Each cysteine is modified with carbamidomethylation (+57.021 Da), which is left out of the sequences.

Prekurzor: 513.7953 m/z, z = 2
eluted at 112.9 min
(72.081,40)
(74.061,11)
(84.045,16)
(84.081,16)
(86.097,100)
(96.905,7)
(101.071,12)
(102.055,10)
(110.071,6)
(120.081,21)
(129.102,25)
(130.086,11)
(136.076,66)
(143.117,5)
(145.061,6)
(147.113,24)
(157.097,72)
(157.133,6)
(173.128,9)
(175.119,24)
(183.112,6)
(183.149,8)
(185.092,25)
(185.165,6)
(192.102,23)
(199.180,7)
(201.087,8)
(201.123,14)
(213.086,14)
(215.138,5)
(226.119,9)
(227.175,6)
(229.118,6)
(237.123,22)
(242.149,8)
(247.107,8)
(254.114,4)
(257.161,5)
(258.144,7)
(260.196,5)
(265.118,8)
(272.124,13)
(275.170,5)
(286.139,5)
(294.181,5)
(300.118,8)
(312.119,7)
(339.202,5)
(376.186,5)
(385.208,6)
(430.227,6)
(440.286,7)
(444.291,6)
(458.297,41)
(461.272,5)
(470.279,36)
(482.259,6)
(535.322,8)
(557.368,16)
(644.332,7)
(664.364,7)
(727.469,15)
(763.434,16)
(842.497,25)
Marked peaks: 147.113 [y1], 260.196 [y2], 458.297 [y4], 557.368 [y5], 727.469 [y7], 842.497 [y8], 470.279 [y9 2+], 185.092 [b2], 300.118 [b3], 129.102 [y1-H2O], 130.086 [y1-NH3], 440.286 [y4-H2O], 461.272 [y9-H2O 2+], 157.097 [a2], 272.124 [a3], 213.086 [internal-PN[+0.9840]], 215.138 [internal-TL], 286.139 [internal-N[+0.9840]GI], 385.208 [internal-N[+0.9840]GIV], 482.259 [internal-PN[+0.9840]GIV], 72.081 [imm V], 74.061 [imm T], 84.081 [imm K-NH3], 86.097 [imm L/I]
Top hit: SPN[+0.9840]GIVPTLK (firm, 99%)
PTMs: deamidation on N3
Theoretical neutral mass: 1025.5757 Da
Error: +0.3 ppm
Intensity explained: 56%
Bond coverage: 7 of 9
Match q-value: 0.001
Order taken from the database: G4-I5, P7-T8

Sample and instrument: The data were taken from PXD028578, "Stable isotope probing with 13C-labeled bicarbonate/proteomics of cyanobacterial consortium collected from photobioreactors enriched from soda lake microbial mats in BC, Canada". Derived from Phormidium sp. OSCR. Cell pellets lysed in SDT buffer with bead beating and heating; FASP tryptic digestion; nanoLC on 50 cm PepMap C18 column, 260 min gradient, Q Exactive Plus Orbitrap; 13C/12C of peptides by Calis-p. Conditions of this sample: material: cell pellet; treatment: 13C-bicarbonate (2% 13C); setting: stirred photobioreactor, 16:8 h light:dark. The sample was digested using trypsin. Fragmentation was carried out by HCD.